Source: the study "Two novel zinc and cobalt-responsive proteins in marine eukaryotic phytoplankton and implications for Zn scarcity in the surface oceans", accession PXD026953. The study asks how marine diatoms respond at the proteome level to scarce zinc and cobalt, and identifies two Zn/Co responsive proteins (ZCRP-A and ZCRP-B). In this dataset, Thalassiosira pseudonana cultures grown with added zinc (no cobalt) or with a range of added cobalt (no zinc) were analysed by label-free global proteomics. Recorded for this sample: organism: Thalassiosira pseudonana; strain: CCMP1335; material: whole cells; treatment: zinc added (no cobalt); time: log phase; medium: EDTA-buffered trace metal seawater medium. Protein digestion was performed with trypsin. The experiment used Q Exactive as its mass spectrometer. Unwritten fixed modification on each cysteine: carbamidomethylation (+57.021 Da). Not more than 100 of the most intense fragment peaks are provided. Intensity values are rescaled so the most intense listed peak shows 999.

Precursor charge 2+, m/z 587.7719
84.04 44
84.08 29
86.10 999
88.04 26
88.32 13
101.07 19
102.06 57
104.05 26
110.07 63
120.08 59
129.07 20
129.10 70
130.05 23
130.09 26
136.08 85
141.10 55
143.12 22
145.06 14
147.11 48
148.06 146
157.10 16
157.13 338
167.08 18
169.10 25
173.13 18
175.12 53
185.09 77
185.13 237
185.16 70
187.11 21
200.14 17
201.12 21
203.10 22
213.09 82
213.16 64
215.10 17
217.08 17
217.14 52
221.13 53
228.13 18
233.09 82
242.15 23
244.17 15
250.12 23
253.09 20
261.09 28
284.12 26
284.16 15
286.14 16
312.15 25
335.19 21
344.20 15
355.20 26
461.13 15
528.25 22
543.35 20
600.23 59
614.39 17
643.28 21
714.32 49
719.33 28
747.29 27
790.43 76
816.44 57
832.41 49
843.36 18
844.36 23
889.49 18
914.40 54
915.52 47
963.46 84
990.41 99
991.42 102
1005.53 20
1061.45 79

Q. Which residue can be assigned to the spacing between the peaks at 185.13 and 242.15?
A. The separation is 57.02, consistent with glycine (G) at residue mass 57.02.

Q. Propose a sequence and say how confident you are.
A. IAGSVFHDAEE
Match confidence: 99%

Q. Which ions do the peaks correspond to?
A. Imm-E-H2O at 84.04, Imm-L/I at 86.10, Imm-D at 88.04, int(AG-CO) at 101.07, Imm-E at 102.06, Imm-H at 110.07, Imm-F at 120.08, int(AG) at 129.07, y1-H2O at 130.05, int(GS) at 145.06, y1 at 148.06, a2 at 157.13, int(SV-H2O) at 169.10, b2 at 185.13, int(SV) at 187.11, b3 at 242.15, int(HD) at 253.09, y5 at 600.23, y6 at 747.29, y9 at 990.41, y9 isotope at 991.42, y10 at 1061.45

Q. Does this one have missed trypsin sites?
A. Missed cleavages: none.

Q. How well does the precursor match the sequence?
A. Theoretical m/z = 587.7724, thus error = -0.8 ppm.